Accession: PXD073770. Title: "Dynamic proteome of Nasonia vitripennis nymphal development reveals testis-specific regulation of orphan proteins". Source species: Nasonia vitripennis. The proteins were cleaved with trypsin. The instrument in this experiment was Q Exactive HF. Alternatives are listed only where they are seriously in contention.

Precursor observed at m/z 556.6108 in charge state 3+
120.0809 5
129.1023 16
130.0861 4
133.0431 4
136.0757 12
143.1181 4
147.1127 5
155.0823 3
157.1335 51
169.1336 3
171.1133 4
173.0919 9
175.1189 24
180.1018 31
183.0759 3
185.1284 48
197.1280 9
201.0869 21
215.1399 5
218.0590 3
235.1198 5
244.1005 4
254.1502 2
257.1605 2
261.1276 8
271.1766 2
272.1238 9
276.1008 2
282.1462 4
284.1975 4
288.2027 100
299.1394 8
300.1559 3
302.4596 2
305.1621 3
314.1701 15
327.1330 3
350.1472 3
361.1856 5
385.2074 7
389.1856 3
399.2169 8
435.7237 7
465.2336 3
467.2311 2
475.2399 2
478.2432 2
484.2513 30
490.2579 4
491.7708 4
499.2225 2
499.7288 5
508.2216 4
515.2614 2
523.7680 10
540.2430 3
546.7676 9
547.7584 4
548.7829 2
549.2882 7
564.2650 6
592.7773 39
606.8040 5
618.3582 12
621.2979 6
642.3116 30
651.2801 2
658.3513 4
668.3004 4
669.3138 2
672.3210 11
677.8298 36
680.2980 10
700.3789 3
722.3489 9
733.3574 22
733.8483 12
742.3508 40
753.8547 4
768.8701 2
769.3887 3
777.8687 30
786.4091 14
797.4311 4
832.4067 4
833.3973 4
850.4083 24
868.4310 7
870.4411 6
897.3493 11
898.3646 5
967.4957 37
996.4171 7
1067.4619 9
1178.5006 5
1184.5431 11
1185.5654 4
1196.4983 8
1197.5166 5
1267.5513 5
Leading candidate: LAEAVGC[+57.0215]PHDKSDLR (99%)
Modifications: carbamidomethylation on C7 | Formula: C69H114N22O24S | Share of listed intensity explained: 60% | Bond coverage: 12 of 14 | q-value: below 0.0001 | Order not shown by the fragments: H9-D10, S12-D13
Marked peaks:
175.1189 → y1
288.2027 → y2
490.2579 → y4
618.3582 → y5
870.4411 → y7
435.7237 → y7++
967.4957 → y8
484.2513 → y8++
564.2650 → y9++
1184.5431 → y10
592.7773 → y10++
642.3116 → y11++
677.8298 → y12++
742.3508 → y13++
777.8687 → y14++
185.1284 → b2
314.1701 → b3
385.2074 → b4
271.1766 → y2-NH3
669.3138 → y12-NH3++
768.8701 → y14-H2O++
157.1335 → a2
143.1181 → int. AV-CO
171.1133 → int. AV
173.0919 → int. AE-CO
183.0759 → int. AE-H2O
201.0869 → int. AE
218.0590 → int. GC[+57.0215]
235.1198 → int. PH
272.1238 → int. AEA
282.1462 → int. EAV-H2O
300.1559 → int. EAV
350.1472 → int. PHD
478.2432 → int. PHDK
680.2980 → int. PHDKSD
133.0431 → imm(C(cam))